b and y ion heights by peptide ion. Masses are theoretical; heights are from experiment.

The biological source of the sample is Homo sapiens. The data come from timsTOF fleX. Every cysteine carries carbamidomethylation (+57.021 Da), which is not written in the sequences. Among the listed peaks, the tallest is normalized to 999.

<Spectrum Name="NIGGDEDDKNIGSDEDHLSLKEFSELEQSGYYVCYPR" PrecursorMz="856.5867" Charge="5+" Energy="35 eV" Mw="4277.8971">
<masses>228.134 272.172 298.136 347.671 429.202 435.235 472.701 510.734 586.265 595.266 646.790 658.292 694.334 711.311 832.375 857.397 906.369 944.396 1006.427 1013.946 1020.461 1062.969 1077.482 1164.514 1171.523 1292.573 1308.589</masses>
<heights>110 143 186 137 162 125 94 225 228 362 104 179 579 110 17 266 244 117 127 999 96 127 117 90 106 64 151</heights>
<label>"b2" "y2" "y4++" "y5++" "y6++" "y3" "b9++" "y7++" "b11++" "y4" "y10++" "b13++" "y5" "y11++" "y13++" "y6" "b17++" "b9" "b19++" "y16++" "y7" "b20++" "y8" "y9" "b11" "y10" "b24++"</label>
</Spectrum>

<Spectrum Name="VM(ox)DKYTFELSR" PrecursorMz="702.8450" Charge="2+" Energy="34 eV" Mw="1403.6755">
<masses>362.138 375.235 490.233 504.278 651.346 653.296 752.394 754.344 915.457 1043.552 1158.579 1230.571</masses>
<heights>385 330 183 274 304 208 390 223 999 320 147 299</heights>
<label>"b3" "y3" "b4" "y4" "y5" "b5" "y6" "b6" "y7" "y8" "y9" "b10"</label>
</Spectrum>

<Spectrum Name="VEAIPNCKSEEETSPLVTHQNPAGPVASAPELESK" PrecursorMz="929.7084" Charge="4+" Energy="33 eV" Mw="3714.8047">
<masses>229.118 300.155 351.687 363.187 413.239 430.722 476.271 510.292 564.301 564.771 592.812 605.314 676.856 693.814 702.367 733.878 744.338 773.404 784.366 787.854 860.436 866.437 916.961 931.473 992.980 999.493 1023.037 1030.542 1061.510 1071.563 1115.079 1127.594 1165.603 1182.560 1184.616 1255.653 1266.605 1294.646 1295.116 1352.706 1386.621</masses>
<heights>148 240 151 87 355 180 104 114 999 240 532 59 198 178 348 136 172 446 86 286 560 126 92 308 106 123 153 148 116 153 151 89 81 276 92 19 432 59 225 42 109</heights>
<label>"b2" "b3" "y6++" "y3" "b4" "y8++" "y4" "b5" "y11++" "b10++" "y12++" "y5" "y14++" "b12++" "y6" "y15++" "b13++" "y7" "b7" "b14++" "y8" "y17++" "y18++" "y9" "b18++" "b9" "y20++" "y10" "b19++" "y21++" "y22++" "y11" "y23++" "b21++" "y12" "y13" "b23++" "y25++" "b24++" "y14" "b12"</label>
</Spectrum>

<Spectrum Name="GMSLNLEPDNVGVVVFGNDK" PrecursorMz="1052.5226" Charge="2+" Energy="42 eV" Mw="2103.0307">
<masses>276.101 580.273 679.341 745.355 778.409 877.478 934.499 1359.690</masses>
<heights>719 580 494 548 741 644 999 322</heights>
<label>"b3" "y5" "y6" "b7" "y7" "y8" "y9" "y13"</label>
</Spectrum>

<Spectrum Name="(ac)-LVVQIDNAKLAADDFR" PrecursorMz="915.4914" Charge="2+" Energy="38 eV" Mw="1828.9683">
<masses>437.214 552.241 623.278 694.315 807.400 1006.532 1023.583 1136.667 1207.704 1393.769</masses>
<heights>589 662 778 999 137 589 137 841 547 105</heights>
<label>"y3" "y4" "y5" "y6" "y7" "y9" "b9" "b10" "b11" "b13"</label>
</Spectrum>